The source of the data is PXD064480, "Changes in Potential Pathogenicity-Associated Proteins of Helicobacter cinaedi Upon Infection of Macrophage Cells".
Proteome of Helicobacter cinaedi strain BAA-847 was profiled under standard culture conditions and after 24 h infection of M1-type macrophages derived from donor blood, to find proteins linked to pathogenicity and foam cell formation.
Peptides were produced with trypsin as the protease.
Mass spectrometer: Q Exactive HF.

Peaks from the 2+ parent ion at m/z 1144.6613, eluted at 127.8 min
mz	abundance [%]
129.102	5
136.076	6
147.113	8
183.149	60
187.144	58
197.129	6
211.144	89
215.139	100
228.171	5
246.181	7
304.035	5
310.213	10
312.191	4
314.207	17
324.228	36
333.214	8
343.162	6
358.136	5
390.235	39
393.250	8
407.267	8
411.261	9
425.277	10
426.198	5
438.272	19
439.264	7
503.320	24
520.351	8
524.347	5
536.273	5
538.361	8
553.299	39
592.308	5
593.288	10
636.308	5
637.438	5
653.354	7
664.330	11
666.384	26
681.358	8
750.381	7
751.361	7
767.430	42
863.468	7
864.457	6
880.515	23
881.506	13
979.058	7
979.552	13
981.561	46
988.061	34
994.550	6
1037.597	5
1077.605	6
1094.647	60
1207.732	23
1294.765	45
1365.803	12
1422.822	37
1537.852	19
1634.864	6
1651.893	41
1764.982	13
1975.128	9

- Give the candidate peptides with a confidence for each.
  TLVPLLNN(+0.98)GASILTLTYLGSVK
Conf.: almost certain

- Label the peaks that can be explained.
  147.113 [y1], 246.181 [y2], 333.214 [y3], 390.235 [y4], 503.320 [y5], 666.384 [y6], 767.430 [y7], 880.515 [y8], 981.561 [y9], 1094.647 [y10], 1207.732 [y11], 1294.765 [y12], 1365.803 [y13], 1422.822 [y14], 1537.852 [y15], 1651.893 [y16], 1764.982 [y17], 1975.128 [y19], 988.061 [y19++], 1037.597 [y20++], 215.139 [b2], 314.207 [b3], 411.261 [b4], 524.347 [b5], 994.550 [b10], 129.102 [y1-H2O], 228.171 [y2-H2O], 1634.864 [y16-NH3], 979.058 [y19-H2O++], 979.552 [y19-NH3++], 197.129 [b2-H2O], 393.250 [b4-H2O], 187.144 [a2], 183.149 [internal-PL-CO], 211.144 [internal-PL], 310.213 [internal-LVP], 324.228 [internal-PLL], 343.162 [internal-LNN(+0.98)], 358.136 [internal-NN(+0.98)GA], 438.272 [internal-PLLN], 553.299 [internal-PLLNN(+0.98)], 136.076 [imm Y]

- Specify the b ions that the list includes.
  b2, b3, b4, b5 and b10.

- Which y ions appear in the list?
  y1, y2, y3, y4, y5, y6, y7, y8, y9, y10, y11, y12, y13, y14, y15, y16, y17, y19 and y20.

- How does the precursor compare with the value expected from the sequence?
  From the calculated m/z, 1144.6592, an error of +1.8 ppm follows.